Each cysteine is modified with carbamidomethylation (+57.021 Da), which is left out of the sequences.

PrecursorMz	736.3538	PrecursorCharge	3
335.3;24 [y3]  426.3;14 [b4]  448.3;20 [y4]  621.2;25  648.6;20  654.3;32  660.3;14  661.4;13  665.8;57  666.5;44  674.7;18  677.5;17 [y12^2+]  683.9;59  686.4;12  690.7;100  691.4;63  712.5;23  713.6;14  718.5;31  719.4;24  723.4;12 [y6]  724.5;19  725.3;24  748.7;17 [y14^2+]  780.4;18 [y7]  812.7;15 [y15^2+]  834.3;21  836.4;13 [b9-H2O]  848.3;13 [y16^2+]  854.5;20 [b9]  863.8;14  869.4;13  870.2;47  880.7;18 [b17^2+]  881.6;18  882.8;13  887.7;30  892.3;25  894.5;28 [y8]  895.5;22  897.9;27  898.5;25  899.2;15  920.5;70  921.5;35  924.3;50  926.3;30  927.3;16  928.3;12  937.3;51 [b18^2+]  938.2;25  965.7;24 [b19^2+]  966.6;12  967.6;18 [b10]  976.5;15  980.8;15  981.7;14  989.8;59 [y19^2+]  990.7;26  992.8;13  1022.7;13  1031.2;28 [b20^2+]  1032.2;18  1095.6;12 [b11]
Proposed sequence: DNPVSAQAAIQSMNGFQIGMK - 99%
Modified residues: none | Formula: C93H151N27O31S2 | Precursor mass error: -5.2 ppm | Bonds covered: 15 of 20 | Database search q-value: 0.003 | Protein: CUGBP Elav-like family member 1 (CELF1, Q92879) | Neutral mass: 2206.040 Da

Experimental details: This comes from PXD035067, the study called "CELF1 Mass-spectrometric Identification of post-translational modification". The sample derives from Homo sapiens. The study asks how phosphorylation controls the stability of the RNA-binding protein CELF1 during epithelial-to-mesenchymal transition of breast epithelial cells. GFP-tagged CELF1 was expressed in MCF-10A cells treated with TGF-beta and the proteasome inhibitor MG-132, pulled down with GFP-trap, gel-purified and digested separately with trypsin or chymotrypsin to map post-translational modification sites. Sample details: strain: MCF-10A; material: cells, GFP-CELF1 immunoprecipitate gel band; genotype: overexpression of GFP-tagged wild-type CELF1; extract: trypsin digest. The proteins were cleaved with trypsin. The peptide ions were fragmented by CID; the mass spectrometer was Orbitrap Fusion Lumos. Fragment m/z values are accurate only to about 0.5.